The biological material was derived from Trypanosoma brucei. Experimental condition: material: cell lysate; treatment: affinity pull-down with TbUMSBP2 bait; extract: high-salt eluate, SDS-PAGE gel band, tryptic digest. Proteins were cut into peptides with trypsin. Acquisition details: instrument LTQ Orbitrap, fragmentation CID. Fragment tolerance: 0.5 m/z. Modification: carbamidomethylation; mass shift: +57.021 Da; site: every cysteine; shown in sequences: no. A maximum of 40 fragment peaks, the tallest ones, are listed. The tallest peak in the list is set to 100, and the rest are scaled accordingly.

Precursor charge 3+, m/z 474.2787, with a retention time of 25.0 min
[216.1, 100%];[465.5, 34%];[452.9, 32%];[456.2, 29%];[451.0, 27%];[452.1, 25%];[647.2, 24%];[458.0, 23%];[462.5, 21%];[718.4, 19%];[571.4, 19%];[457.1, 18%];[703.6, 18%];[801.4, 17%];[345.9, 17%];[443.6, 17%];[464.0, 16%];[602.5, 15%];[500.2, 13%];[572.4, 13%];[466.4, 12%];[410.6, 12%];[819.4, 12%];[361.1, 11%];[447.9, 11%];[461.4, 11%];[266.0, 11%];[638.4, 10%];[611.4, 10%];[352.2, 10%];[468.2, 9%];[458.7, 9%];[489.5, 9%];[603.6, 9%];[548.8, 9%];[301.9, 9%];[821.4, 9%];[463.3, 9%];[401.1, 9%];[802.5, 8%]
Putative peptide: AGAKGDAFTLITKK
Est. probability: 99%
Modifications: none
Monoisotopic mass: 1419.8086 Da
Error: +4.0 ppm
Matched intensity: 23%
Backbone bonds with an ion: 7 of 13
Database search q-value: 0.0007
Protein match: RNA helicase (Tb10.70.0140, Q38AU3)
Position in protein: 439-452
Protein's organism: Trypanosoma brucei
Neutral mass: 1419.814 Da
Order not fixed by the main ion series: A1-G2, K4-D6, I11-K14
Fragment matches: 458.0 [b10-H2O 2+], 461.4 [y8 2+], 489.5 [y4], 571.4 [b7], 602.5 [y5], 611.4 [y11 2+], 647.2 [y12 2+], 703.6 [y6], 718.4 [b8], 819.4 [b9]